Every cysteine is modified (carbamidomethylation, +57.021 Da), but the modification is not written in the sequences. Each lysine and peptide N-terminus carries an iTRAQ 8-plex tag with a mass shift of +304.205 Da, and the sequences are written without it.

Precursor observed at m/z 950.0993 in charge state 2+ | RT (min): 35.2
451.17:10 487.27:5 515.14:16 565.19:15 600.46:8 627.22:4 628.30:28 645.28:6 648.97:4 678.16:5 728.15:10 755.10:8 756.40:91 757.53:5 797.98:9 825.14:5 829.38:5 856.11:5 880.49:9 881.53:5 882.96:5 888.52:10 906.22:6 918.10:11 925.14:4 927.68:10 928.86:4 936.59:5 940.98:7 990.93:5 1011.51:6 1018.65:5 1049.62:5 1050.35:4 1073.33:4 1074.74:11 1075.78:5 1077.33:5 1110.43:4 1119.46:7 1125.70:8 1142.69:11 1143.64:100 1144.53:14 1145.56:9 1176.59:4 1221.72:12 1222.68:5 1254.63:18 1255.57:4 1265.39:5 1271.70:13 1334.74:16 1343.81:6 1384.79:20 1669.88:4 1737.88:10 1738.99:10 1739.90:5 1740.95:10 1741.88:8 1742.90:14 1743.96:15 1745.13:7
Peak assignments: 451.17 y1; 565.19 y3; 888.52 y6; 1143.64 y9; 1271.70 y10; 1384.79 y11; 515.14 b2; 628.30 b3; 756.40 b4; 1011.51 b7; 1221.72 b9; 1334.74 b10; 1125.70 y9-H2O; 1254.63 y10-NH3; 936.59 b6-H2O; 487.27 a2; 600.46 a3; 940.98 precursor-H2O^2; 757.53 b4 13C; 1144.53 y9 13C; 1222.68 b9 13C; 1255.57 y10-NH3 13C
ID: PILQPTGPLLGGK (near certain)
PTMs: only the fixed ones
Chemical formula: C74[13C]14H151N21[15N]2O22
Calculated mass: 1898.1814 Da
Explained intensity: 59%
Bond coverage: 7 of 12
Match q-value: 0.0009
Source protein: Probable metalloprotease ARX1 (ARX1, Q03862)
Residues: 168-180
Species: Saccharomyces cerevisiae
Order not fixed by the main ion series: P1-I2, P5-G7, P8-L9

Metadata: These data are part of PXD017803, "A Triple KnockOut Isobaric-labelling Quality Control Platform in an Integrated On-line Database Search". The sample derives from Saccharomyces cerevisiae. Proteins were cut into peptides with trypsin. Peptide fragmentation: CID. Fragment tolerance: 0.5 m/z.